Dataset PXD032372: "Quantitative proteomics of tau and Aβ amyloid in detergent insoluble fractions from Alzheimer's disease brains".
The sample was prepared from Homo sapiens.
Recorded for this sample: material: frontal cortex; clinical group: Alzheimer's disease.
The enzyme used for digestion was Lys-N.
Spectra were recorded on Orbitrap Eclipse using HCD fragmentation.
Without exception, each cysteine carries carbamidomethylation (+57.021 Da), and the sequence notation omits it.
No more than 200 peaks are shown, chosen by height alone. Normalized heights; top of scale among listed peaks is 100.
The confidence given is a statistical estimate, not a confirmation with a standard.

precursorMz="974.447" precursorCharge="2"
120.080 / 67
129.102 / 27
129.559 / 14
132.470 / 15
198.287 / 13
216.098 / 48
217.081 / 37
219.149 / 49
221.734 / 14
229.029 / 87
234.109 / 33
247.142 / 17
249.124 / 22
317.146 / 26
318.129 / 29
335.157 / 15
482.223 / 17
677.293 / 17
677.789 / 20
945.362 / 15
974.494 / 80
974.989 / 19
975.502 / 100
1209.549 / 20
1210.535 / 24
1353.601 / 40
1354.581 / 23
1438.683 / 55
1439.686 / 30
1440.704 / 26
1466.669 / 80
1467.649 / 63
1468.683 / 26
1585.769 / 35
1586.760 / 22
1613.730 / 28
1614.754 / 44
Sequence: FVSETESRGSESGIFTNT
How sure: probable, 90%
Modified residues: none
Monoisotopic mass: 1946.8858 Da
Backbone bonds with an ion: 7 of 17
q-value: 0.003
From protein: Fibrinogen alpha chain (FGA, P02671)
Location: 540-557
Taxon: Homo sapiens
Peptide ends: one end was not made by the enzyme
Annotated peaks:
234.109 y2
335.157 y3
482.223 y4
1614.754 y15
247.142 b2
1209.549 b11
1353.601 b13
677.293 b13(2+)
1466.669 b14
1613.730 b15
216.098 y2-H2O
217.081 y2-NH3
317.146 y3-H2O
318.129 y3-NH3
1467.649 y14-H2O
1468.683 y14-NH3
219.149 a2
1438.683 a14
249.124 internal-FT
120.080 Imm-F
677.789 b13(2+) isotope
1439.686 a14 isotope